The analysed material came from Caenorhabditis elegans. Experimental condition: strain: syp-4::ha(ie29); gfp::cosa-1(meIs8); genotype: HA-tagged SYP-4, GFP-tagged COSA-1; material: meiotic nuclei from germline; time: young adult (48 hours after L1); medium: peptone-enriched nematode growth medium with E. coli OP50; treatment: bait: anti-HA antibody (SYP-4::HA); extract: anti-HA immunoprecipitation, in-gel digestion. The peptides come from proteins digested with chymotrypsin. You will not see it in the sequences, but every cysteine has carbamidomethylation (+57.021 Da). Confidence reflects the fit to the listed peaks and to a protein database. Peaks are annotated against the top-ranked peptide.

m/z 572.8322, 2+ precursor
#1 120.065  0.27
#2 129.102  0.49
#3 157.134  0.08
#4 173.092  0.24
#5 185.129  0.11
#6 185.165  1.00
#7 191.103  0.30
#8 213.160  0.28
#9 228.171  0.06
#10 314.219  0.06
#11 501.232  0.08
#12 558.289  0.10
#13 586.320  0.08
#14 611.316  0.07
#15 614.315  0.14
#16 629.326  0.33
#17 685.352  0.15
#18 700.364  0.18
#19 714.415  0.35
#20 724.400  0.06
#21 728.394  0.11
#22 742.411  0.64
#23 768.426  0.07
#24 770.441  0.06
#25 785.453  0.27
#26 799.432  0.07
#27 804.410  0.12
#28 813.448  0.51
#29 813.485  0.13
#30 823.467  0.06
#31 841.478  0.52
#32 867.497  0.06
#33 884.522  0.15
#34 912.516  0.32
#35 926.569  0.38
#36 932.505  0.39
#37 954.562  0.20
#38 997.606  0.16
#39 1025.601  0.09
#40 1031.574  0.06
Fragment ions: 120.065 y1; 191.103 y2; 804.410 y8; 932.505 y9; 1031.574 y10; 213.160 b2; 770.441 b7; 841.478 b8; 954.562 b9; 1025.601 b10; 173.092 y2-H2O; 823.467 b8-H2O; 185.165 a2; 813.485 a8; 926.569 a9; 997.606 a10; 157.134 int AL-CO; 185.129 int AL; 228.171 int VK; 314.219 int KGK
Proposed sequence: IVKGKEDALAT
Confidence: high
Alternatives: none in contention
PTMs: none
Elemental formula: C50H89N13O17
Calculated monoisotopic mass: 1143.6499 Da
Error: -0.1 ppm
Explained intensity: 52%
Bonds covered: 7 of 10
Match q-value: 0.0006
Protein: rRNA 2'-O-methyltransferase fibrillarin (fib-1, Q22053)
Protein positions: 129-139
Protein's organism: Caenorhabditis elegans
Measured neutral mass: 1143.650 Da
Residues the ladder does not order: G4-D7